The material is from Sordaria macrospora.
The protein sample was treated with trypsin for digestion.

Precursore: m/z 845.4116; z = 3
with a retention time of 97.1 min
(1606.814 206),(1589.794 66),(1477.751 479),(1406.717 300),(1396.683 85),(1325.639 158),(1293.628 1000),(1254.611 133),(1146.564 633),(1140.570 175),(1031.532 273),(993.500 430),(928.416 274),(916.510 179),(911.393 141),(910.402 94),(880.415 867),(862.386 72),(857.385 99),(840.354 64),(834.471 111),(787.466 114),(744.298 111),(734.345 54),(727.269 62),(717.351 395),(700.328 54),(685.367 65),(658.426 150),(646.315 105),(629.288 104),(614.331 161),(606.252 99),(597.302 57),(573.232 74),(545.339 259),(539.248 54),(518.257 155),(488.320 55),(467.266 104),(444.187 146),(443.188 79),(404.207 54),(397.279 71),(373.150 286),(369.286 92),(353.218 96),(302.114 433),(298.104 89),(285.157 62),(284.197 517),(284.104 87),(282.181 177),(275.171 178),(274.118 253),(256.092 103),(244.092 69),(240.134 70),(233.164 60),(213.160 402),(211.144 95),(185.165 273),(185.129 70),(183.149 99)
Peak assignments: 275.171 [y2] | 518.257 [y4] | 646.315 [y5] | 717.351 [y6] | 880.415 [y7] | 993.500 [y8] | 1140.570 [y9] | 1254.611 [y10] | 1325.639 [y11] | 1396.683 [y12] | 1606.814 [y14] | 302.114 [b2] | 373.150 [b3] | 444.187 [b4] | 573.232 [b5] | 744.298 [b7] | 857.385 [b8] | 928.416 [b9] | 629.288 [y5-NH3] | 700.328 [y6-NH3] | 1589.794 [y14-NH3] | 284.104 [b2-H2O] | 727.269 [b7-NH3] | 840.354 [b8-NH3] | 910.402 [b9-H2O] | 911.393 [b9-NH3] | 274.118 [a2] | 183.149 [internal PL-CO] | 185.129 [internal LA] | 211.144 [internal PL] | 244.092 [internal EN] | 282.181 [internal LAP] | 285.157 [internal NGL] | 353.218 [internal APLA] | 443.188 [internal AQNE] | 614.331 [internal PLAANF]
ID: DWAAENGLAPLAANFIYAQNEKQ
P(correct): 99%
Elemental formula: C114H168N30O36
Precursor mass error: -4.3 ppm
Bond coverage: 17 of 22
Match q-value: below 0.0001
Taxon: Sordaria macrospora
Precursor neutral mass: 2533.213 Da
Further peaks fit a co-eluting peptide: LVALFDDEEIGSLLR (2+), giving 213.160 [b2] | 284.197 [b3] | 397.279 [b4] | 488.320 [y4] | 545.339 [y5] | 658.426 [y6] | 787.466 [y7] | 916.510 [y8] | 1031.532 [y9] | 1146.564 [y10] | 1293.628 [y11] | 1406.717 [y12] | 1477.751 [y13]